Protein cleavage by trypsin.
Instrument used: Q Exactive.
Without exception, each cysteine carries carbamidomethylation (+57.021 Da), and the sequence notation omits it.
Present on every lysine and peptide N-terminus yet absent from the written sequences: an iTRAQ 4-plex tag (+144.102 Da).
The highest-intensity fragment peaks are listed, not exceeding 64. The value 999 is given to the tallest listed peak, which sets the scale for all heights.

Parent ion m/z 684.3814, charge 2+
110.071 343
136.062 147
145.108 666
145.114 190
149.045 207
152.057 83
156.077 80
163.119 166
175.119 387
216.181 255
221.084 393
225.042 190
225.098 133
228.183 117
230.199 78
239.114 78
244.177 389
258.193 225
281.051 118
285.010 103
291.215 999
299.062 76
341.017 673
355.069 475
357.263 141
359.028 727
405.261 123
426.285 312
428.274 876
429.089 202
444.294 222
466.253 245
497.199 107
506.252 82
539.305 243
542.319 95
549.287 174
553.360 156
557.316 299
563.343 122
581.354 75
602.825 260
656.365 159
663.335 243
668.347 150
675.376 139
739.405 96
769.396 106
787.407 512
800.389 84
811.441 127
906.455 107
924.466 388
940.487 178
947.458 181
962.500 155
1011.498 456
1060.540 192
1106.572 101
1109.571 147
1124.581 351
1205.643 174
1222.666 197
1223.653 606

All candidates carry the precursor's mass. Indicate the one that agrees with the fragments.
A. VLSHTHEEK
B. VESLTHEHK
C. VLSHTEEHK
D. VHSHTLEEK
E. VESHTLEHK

The peptide is VLSHTEEHK (C).

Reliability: 99%
Interpreted peaks: 110.071: H immonium | 145.108: intact tag | 216.181: a1 | 225.098: int. SH | 239.114: int. HT | 244.177: b1 | 291.215: y1 | 357.263: b2 | 426.285: b3-H2O | 428.274: y2 | 444.294: b3 | 497.199: int. HTEE | 506.252: y7++ | 539.305: y3-H2O | 553.360: a4 | 557.316: y3 | 563.343: b4-H2O | 581.354: b4 | 668.347: y4-H2O | 675.376: parent-H2O++ | 769.396: y5-H2O | 787.407: y5 | 811.441: b6 | 906.455: y6-H2O | 924.466: y6 | 940.487: b7 | 1011.498: y7 | 1106.572: y8-H2O | 1124.581: y8